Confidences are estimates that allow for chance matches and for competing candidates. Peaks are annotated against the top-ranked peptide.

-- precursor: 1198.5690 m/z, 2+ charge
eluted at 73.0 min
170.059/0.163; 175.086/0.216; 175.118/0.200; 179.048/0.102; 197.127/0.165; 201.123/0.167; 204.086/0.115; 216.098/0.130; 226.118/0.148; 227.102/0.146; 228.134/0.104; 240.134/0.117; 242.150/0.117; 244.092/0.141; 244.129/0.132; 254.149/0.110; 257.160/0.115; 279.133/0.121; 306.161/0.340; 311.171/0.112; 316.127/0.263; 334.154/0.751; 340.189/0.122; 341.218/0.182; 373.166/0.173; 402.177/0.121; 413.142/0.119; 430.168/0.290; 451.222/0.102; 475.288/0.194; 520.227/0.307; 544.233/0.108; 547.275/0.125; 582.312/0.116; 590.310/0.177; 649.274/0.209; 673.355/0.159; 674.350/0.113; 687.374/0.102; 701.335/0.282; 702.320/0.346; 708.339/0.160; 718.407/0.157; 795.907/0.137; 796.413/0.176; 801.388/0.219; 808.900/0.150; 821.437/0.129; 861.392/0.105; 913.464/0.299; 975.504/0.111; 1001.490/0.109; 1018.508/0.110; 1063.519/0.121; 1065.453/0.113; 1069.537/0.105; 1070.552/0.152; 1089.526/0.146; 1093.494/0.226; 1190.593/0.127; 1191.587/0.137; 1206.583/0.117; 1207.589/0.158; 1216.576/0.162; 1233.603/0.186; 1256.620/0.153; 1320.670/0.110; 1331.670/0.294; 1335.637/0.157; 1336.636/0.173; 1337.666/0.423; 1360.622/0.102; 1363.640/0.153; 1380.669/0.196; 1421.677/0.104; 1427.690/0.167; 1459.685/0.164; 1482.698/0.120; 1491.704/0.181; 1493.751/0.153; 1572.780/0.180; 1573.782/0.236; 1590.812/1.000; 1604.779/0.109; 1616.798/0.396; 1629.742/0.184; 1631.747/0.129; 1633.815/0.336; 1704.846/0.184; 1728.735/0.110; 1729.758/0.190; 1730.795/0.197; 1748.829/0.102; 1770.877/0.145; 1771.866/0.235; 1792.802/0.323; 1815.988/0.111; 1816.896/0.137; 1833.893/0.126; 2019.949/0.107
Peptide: no peptide assigned

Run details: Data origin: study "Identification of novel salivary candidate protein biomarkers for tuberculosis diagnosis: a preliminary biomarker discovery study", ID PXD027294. Species of origin: Homo sapiens. Sample details: material: saliva. Digestion was done with trypsin. Instrument used: Q Exactive. Fragmentation used: HCD.